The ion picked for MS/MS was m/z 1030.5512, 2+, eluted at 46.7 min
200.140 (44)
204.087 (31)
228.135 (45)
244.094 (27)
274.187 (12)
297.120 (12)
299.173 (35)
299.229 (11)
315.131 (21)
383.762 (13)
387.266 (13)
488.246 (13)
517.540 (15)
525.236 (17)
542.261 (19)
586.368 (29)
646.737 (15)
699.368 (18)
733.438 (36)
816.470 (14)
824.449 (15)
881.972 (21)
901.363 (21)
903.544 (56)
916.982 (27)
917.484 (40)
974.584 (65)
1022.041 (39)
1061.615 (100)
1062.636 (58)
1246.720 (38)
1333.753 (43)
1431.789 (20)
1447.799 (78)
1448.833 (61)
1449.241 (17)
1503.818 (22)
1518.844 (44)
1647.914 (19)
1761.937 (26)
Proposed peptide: NLANEANSK[Carbamidomethyl]SAGLFAQLVR 90%
Modifications: carbamidomethylation on K9; Formula: C88H146N28O29; Monoisotopic mass: 2059.0811 Da; Error: +3.3 ppm; Bond coverage: 14 of 18; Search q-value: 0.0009; Protein match: Apolipophorin isoform X1 (LOC113521068, A0A6J1X726); Protein's organism: Galleria mellonella; Precursor neutral mass: 2059.088 Da
Assigned peaks: 200.140 = a2 | 228.135 = b2 | 244.094 = int. NE | 274.187 = y2 | 297.120 = int. ANE-H2O | 299.173 = b3 | 315.131 = int. ANE | 387.266 = y3 | 525.236 = b5-NH3 | 542.261 = b5 | 586.368 = y5 | 733.438 = y6 | 824.449 = y15(2+) | 903.544 = y8 | 916.982 = y17(2+) | 917.484 = y17(2+)+i | 974.584 = y9 | 1022.041 = precursor-NH3(2+) | 1061.615 = y10 | 1246.720 = y11 | 1333.753 = y12 | 1447.799 = y13 | 1518.844 = y14 | 1761.937 = y16

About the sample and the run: Taxon: Galleria mellonella. The sample: material: saliva; time: larva; medium: beeswax. Proteolysis was carried out with trypsin. The experiment used Q Exactive HF as its mass spectrometer.